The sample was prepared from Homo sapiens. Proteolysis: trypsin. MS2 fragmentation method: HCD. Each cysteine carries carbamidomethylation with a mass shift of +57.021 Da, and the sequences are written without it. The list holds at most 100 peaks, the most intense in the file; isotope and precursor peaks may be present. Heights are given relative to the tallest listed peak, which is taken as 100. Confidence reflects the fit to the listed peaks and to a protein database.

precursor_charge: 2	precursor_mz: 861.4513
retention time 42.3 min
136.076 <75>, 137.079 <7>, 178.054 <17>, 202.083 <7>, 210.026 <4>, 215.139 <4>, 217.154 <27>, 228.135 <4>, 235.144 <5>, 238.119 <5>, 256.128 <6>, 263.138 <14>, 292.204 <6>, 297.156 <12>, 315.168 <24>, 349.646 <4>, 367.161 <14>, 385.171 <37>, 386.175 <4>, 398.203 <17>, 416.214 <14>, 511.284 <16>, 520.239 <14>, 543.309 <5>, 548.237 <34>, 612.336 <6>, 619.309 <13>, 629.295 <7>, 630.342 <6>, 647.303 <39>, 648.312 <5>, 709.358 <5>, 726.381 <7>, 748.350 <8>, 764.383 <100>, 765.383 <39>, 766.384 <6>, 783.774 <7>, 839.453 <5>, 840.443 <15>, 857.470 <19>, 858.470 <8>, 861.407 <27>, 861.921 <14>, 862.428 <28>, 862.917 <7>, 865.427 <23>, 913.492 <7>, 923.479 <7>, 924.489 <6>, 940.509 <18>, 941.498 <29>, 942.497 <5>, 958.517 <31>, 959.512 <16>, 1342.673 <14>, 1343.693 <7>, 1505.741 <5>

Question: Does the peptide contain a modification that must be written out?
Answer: Negative.

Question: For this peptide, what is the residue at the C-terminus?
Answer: Valine, symbol V.

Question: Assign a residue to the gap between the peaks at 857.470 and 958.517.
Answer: The match is threonine (T): gap 101.047, residue mass 101.048.

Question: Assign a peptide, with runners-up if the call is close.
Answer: NSITLTNLTPGTEYVV
Conf.: 0.99
Lower-ranked matches: n/a

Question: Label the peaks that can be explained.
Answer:
136.076	Y immonium
137.079	Y immonium+i
202.083	b2
215.139	int. IT
217.154	y2
228.135	int. NL
235.144	int. YV-CO
238.119	int. TPG-H2O
256.128	int. TPG
263.138	int. YV
297.156	b3-H2O
315.168	b3
385.171	int. PGTE
386.175	int. PGTE+i
398.203	b4-H2O
416.214	b4
511.284	b5-H2O
548.237	int. PGTEY
612.336	b6-H2O
630.342	b6
647.303	int. PGTEYV
648.312	int. PGTEYV+i
726.381	b7-H2O
764.383	y7
765.383	y7+i
766.384	y7+2i
839.453	b8-H2O
840.443	b8-NH3
857.470	b8
858.470	b8+i
865.427	y8
940.509	b9-H2O
941.498	b9-NH3
942.497	b9-NH3+i
958.517	b9
959.512	b9+i
1342.673	b13
1505.741	b14

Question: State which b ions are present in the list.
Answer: b2, b3, b4, b6, b8, b9, b13 and b14.